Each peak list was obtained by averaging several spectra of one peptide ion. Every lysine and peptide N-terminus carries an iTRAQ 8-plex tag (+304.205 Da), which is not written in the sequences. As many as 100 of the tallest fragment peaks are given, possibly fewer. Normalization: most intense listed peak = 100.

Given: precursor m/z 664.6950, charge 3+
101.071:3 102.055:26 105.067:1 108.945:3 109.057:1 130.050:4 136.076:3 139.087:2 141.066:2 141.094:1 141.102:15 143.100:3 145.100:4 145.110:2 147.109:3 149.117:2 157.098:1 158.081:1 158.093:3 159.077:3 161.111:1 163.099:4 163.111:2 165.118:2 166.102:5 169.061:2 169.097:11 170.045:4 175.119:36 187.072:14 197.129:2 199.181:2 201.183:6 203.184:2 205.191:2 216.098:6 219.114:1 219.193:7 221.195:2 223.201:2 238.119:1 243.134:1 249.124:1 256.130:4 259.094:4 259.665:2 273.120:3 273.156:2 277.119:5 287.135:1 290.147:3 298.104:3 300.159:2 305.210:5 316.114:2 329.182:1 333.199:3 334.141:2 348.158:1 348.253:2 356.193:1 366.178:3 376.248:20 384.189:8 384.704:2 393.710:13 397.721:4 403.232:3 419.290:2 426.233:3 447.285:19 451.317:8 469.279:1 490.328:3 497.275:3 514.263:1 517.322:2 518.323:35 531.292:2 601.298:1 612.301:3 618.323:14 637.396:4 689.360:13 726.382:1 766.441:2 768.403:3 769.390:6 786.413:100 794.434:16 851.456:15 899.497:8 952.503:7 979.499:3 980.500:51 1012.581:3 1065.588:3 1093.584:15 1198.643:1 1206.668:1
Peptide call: AAAFEGELIPASQIDR (99%)
Modifications: only the fixed ones | Molecular formula: C81[13C]7H142N23[15N]O28 | Calculated mass: 1991.0631 Da | Bond coverage: 14 of 15 | From protein: Large ribosomal subunit protein uL10 (rplJ, P0A7J3)
Fragment matches: 786.413 y7, 980.500 b7, 175.119 y1, 518.323 b3, 102.055 imm(E), 376.248 b1, 447.285 b2, 794.434 b5, 851.456 b6, 141.102 PA-28 internal, 1093.584 b8, 187.072 EG internal, 618.323 y5, 393.710 y7^2+, 689.360 y6, 169.097 PA internal, 899.497 y8, 384.189 PASQ internal, 952.503 a7, 216.098 SQ internal, 769.390 y7-17, 277.119 FE internal, 305.210 tag ion, 256.130 PAS internal, 101.071 imm(Q), 768.403 y7-18, 298.104 EGE-18 internal, 290.147 y2, 490.328 a3, 158.093 y1-17, 1012.581 y9, 403.232 y3, 273.120 y2-17, 497.275 PASQI internal, 159.077 AS internal, 612.301 PASQID internal, 1065.588 a8, 531.292 y4, 334.141 FEG internal, 169.061 EG-18 internal, 419.290 a2, 316.114 EGE internal, 384.704 y7-18^2+, 766.441 a5, 300.159 GEL internal, 348.253 a1, 141.066 AS-18 internal, 1206.668 b9, 287.135 ASQ internal, 1198.643 y11, 249.124 FE-28 internal, 243.134 EL internal, 238.119 PAS-18 internal, 601.298 y5-17, 329.182 SQI internal, 348.158 AFE internal, 219.114 AF internal, 514.263 y4-17

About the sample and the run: This sample is of Escherichia coli origin. The fragments were produced by HCD.